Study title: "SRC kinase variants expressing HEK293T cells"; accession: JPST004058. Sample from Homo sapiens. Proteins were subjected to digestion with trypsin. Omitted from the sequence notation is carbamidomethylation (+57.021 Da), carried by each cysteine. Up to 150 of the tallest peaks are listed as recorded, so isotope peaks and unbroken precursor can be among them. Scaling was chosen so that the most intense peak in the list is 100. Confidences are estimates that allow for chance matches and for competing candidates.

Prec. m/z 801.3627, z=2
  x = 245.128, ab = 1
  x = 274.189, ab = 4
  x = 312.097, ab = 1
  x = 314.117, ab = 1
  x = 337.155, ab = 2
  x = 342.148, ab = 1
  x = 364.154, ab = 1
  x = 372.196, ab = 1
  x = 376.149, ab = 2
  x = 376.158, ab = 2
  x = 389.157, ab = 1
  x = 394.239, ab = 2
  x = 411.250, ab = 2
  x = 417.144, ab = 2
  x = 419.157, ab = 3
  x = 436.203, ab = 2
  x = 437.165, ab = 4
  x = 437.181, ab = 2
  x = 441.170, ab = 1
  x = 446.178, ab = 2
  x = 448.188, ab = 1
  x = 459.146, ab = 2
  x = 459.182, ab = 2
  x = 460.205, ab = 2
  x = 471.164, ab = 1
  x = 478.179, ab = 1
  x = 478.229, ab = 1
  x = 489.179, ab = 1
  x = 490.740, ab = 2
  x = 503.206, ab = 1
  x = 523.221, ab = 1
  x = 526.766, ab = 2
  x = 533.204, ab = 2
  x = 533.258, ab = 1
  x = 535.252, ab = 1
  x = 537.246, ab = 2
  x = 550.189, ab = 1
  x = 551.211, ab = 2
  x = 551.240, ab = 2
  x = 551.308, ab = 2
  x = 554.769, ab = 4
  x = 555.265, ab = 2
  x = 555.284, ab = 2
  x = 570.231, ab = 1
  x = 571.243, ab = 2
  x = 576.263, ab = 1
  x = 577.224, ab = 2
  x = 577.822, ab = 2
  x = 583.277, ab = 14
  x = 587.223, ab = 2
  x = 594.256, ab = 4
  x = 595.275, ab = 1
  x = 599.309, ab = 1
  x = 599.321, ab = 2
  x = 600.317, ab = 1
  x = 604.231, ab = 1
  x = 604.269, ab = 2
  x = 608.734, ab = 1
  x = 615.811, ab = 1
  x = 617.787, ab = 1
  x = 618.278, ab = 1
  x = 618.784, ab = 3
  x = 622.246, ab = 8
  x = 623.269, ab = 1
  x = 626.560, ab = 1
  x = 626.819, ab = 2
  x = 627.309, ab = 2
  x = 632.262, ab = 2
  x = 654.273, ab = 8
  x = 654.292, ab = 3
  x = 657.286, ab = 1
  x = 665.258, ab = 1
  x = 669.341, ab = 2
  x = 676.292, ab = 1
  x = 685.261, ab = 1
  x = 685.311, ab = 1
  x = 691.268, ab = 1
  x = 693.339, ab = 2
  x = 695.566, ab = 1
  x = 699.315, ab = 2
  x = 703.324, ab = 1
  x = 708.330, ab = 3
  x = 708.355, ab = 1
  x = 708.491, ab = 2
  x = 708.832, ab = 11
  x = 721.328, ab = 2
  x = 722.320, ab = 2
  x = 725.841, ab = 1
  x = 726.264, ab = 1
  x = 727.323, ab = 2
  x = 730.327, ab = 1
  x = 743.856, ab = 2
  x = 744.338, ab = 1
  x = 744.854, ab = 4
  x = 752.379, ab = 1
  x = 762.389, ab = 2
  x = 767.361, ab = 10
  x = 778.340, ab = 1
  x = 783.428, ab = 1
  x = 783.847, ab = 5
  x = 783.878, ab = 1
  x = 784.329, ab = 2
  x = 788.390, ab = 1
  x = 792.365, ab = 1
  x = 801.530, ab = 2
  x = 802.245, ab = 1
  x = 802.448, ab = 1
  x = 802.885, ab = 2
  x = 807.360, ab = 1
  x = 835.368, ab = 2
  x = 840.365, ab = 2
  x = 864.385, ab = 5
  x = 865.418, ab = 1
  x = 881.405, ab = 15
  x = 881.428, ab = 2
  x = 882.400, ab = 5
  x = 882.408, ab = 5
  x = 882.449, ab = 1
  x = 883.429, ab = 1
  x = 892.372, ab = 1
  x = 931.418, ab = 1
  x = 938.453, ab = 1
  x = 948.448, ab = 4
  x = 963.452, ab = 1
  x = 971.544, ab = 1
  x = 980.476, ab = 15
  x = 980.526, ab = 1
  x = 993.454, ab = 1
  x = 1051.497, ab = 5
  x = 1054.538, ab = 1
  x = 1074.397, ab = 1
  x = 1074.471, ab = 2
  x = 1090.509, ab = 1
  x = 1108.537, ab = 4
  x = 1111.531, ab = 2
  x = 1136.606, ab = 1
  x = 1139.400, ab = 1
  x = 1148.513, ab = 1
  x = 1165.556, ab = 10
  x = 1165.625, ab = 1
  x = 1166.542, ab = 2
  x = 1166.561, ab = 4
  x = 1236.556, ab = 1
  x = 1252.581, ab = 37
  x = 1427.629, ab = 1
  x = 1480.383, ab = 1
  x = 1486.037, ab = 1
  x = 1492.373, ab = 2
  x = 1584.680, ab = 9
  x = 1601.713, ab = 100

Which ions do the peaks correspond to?
274.189: y2+, 411.250: y3+, 419.157: b4-H2O+, 437.165: b4+, 471.164: int NLY(ph), 490.740: y7++, 533.204: b6-H2O+, 551.211: b6+, 554.769: y9++, 570.231: int VNLY(ph), 583.277: y10++, 594.256: a7+, 604.231: b7-H2O+, 617.787: y11-H2O++, 618.278: y11-NH3++, 622.246: b7+, 654.273: y4+, 699.315: y12-H2O++, 708.330: y12++, 721.328: b8+, 743.856: y13++, 752.379: precursor-H3PO4++, 767.361: y5+, 792.365: precursor-H2O++, 807.360: a9+, 835.368: b9+, 864.385: y6-NH3+, 881.405: y6+, 882.408: y6+ isotope, 931.418: b10-NH3+, 948.448: b10+, 963.452: y7-NH3+, 980.476: y7+, 1051.497: y8+, 1108.537: y9+, 1148.513: y10-NH3+, 1165.556: y10+, 1166.561: y10+ isotope, 1252.581: y11+, 1427.629: b13+, 1601.713: precursor+

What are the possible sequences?
DAYSGGAVNLY(ph)HVR
Match confidence: 99%

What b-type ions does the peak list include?
b4, b6, b7, b8, b9, b10 and b13.

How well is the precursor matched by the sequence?
+4.6 ppm, based on a calculated m/z of 801.3590.

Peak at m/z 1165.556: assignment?
m/z 1165.556: y10+, the last 10 residues (GGAVNLYHVR), charge 1+.

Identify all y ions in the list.
y2, y3, y4, y5, y6, y7, y8, y9, y10, y11, y12 and y13.